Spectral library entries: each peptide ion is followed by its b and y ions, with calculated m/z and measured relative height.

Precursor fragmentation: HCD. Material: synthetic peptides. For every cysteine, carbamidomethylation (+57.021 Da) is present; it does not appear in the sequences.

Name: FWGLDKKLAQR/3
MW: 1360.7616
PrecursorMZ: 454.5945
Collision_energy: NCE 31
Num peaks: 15
175.119 11 y1
303.178 2 y2
308.200 2 y5 2+
334.155 10 b2
372.248 18 y6 2+
374.215 9 y3
391.176 2 b3
429.761 8 y7 2+
486.303 4 y8 2+
487.299 18 y4
514.814 100 y9 2+
607.854 43 y10 2+
615.394 15 y5
743.489 3 y6
858.516 4 y7

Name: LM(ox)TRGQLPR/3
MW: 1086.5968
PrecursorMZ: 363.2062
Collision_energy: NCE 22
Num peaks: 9
261.127 4 b2
272.172 6 y2
352.181 2 b6 2+
363.722 3 y6 2+
385.256 2 y3
414.246 80 y7 2+
487.764 100 y8 2+
570.336 1 y5
703.356 2 b6

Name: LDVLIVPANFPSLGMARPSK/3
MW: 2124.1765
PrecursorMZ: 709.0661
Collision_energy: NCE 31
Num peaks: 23
147.113 2 y1
229.118 20 b2
328.187 45 b3
331.198 4 y3
441.271 23 b4
522.287 7 y10 2+
554.355 9 b5
558.336 1 y5
595.821 1 y11 2+
652.843 6 y12 2+
688.361 5 y13 2+
689.376 2 y6
736.888 100 y14 2+
746.398 11 y7
786.422 42 y15 2+
842.964 6 y16 2+
859.482 2 y8
899.506 9 y17 2+
946.514 8 y9
1043.567 57 y10
1190.635 7 y11
1304.678 5 y12
1472.768 9 y14